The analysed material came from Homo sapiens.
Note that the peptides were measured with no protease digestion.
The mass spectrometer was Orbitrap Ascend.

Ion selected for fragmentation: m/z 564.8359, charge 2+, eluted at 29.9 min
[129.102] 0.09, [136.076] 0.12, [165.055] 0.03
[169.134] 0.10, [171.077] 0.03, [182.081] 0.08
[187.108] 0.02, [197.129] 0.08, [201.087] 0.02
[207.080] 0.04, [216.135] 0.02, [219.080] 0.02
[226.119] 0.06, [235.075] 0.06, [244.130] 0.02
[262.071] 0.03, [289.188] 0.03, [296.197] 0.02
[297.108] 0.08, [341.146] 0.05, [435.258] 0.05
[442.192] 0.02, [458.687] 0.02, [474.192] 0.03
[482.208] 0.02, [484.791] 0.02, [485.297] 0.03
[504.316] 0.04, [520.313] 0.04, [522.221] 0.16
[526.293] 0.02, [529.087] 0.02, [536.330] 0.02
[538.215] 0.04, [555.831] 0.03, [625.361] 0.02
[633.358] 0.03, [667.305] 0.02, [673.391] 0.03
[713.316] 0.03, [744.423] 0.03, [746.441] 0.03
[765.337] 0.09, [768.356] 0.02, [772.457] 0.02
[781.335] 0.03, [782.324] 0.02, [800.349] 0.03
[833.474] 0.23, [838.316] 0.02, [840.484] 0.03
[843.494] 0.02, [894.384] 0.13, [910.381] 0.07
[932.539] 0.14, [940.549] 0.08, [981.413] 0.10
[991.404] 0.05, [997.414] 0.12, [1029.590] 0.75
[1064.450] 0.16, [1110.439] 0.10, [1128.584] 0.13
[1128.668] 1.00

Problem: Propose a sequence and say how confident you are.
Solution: VPVSLESKKAA
Reliability: almost certain

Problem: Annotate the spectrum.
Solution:
m/z 1128.668: precursor
m/z 1029.590: y10
m/z 833.474: y8
m/z 932.539: y9
m/z 169.134: a2
m/z 197.129: b2
m/z 520.313: b10^2
m/z 504.316: y5
m/z 746.441: y7
m/z 633.358: y6
m/z 289.188: y3
m/z 555.831: precursor-H2O^2
m/z 840.484: b8
m/z 296.197: b3
m/z 625.361: b6
m/z 484.791: b9^2
Looks chimeric with: M[+15.9949]SEDKPQDY (2+), giving y1 182.081, b2 235.075, y2 297.108, y4 522.221, y6 765.337, y7 894.384, y8 981.413